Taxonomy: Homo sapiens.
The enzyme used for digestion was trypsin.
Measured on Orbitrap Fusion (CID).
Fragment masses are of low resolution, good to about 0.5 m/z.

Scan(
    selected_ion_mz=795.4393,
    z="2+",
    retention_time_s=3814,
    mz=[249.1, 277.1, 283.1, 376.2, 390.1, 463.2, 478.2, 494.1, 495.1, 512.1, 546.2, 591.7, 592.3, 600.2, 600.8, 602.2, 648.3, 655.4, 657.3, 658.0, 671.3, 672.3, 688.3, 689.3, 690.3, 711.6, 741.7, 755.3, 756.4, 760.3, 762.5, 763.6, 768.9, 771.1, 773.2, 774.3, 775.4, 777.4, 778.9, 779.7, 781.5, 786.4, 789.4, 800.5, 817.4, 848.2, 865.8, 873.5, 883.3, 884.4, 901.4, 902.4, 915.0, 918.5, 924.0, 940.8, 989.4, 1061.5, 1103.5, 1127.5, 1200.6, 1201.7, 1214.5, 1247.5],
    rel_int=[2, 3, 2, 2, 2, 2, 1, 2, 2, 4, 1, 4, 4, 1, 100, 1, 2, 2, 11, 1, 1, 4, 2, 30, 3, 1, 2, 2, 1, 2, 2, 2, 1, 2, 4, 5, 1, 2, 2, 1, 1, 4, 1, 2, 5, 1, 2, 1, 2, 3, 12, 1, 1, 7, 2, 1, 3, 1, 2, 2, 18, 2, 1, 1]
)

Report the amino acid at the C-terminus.
K, that is, lysine.

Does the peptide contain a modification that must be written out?
Yes: a TMT 6/10/11-plex tag on K12.

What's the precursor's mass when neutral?
A neutral mass of 1588.864 Da follows from (m/z − 1.00728) × 2.

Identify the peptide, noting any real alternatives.
YLIPNATQPESK[+229.1629]
Assignment confidence: 0.99

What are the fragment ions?
463.2 y2; 592.3 y3; 689.3 y4; 817.4 y5; 918.5 y6; 989.4 y7; 1200.6 y9; 600.8 y9++; 657.3 y10++; 277.1 b2; 390.1 b3; 773.2 b7; 901.4 b8; 591.7 y9-H2O++; 883.3 b8-H2O; 884.4 b8-NH3; 249.1 a2; 786.4 p-H2O++; 690.3 y4 iso1; 902.4 b8 iso1; 1201.7 y9 iso1

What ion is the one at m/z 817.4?
m/z 817.4 is due to y5, that is, the last 5 residues (QPESK), charge 1+.